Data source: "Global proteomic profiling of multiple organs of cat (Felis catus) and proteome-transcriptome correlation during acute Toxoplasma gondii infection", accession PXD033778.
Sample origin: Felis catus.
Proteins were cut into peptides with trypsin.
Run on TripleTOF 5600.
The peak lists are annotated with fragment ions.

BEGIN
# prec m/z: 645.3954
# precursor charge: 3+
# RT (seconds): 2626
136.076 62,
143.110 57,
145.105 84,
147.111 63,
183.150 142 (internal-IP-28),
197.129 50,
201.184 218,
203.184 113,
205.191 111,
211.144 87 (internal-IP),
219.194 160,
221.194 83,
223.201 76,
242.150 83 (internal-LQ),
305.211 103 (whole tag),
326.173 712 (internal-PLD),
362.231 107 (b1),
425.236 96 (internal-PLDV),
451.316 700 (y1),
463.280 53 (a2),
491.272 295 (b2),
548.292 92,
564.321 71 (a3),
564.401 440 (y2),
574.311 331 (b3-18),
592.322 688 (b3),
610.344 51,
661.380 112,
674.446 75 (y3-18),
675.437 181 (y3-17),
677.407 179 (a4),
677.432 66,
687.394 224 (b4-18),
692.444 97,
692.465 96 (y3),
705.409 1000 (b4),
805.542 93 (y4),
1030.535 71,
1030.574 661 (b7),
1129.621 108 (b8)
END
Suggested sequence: (itraq8)-GETIPLDVLQIK(itraq8) [firm, 99%]
Modifications: an iTRAQ 8-plex tag on the N-terminus and an iTRAQ 8-plex tag on K12
Molecular formula: C74[13C]14H152N20[15N]2O25
Theoretical neutral mass: 1933.1709 Da
Error: -3.4 ppm
Matched intensity: 81%
Protein: Acylglycerol kinase, mitochondrial (AGK, A0ABI7YVQ5)
Location: 185-196
Protein's organism: Felis catus
Neutral mass: 1933.164 Da
Order not fixed by the main ion series: P5-D7